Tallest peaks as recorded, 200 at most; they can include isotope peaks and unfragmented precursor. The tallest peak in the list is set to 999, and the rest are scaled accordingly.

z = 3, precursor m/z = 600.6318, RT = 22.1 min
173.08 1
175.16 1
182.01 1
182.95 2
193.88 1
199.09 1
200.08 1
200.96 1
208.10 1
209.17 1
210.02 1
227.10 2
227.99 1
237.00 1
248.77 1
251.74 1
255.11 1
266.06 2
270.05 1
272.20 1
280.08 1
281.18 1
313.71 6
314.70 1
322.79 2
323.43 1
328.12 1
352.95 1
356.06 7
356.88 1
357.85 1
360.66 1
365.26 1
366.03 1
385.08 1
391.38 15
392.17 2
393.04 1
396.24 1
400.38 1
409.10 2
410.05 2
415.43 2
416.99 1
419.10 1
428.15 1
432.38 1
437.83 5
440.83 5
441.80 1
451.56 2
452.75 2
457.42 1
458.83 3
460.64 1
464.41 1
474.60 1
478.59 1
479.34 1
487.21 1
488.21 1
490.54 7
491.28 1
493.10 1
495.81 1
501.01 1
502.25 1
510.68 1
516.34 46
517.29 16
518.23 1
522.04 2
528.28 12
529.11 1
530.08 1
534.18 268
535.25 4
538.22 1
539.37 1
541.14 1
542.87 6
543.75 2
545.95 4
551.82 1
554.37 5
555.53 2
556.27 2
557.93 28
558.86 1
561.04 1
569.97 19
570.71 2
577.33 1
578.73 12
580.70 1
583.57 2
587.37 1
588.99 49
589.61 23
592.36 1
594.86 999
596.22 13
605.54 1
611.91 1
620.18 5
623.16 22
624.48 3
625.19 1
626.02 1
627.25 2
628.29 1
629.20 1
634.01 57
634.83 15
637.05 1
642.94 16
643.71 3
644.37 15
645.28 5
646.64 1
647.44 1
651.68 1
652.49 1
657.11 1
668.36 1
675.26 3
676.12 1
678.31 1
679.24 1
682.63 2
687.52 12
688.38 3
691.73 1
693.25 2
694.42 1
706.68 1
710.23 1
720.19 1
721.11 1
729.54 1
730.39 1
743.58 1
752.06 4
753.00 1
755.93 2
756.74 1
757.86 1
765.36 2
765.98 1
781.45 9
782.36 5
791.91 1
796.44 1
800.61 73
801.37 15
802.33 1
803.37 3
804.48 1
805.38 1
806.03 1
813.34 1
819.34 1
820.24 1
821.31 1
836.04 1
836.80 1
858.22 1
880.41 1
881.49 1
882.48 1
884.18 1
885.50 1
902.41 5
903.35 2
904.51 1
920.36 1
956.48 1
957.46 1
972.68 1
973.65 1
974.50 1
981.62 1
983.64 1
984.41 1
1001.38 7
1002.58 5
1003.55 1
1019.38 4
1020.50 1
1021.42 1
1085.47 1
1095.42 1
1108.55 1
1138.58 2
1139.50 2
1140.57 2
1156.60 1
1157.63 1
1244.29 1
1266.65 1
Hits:
1. EAPEEHQVVHQPFPR (90%)
Mods: none; Mass error: -0.8 ppm; Share of listed intensity explained: 77%; Cleavages seen: 4 of 14; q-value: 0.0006; Source protein: Isthmin-1 (Ism1, A2ATD1); Organism: Mus musculus; Observed mass: 1798.874 Da
Matched peaks:
precursor-18^3 594.86
y(13)^3 534.18
y(13)^2 800.61
b(11)-18^2 634.01
y(4) 516.34
y(14)^3 557.93
y(10)^2 623.16
y(4) iso1 517.29

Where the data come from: Sample organism: Mus musculus. Protease used: trypsin. Acquired with CID fragmentation. Fragments were measured at unit resolution, so match them within 0.5 m/z.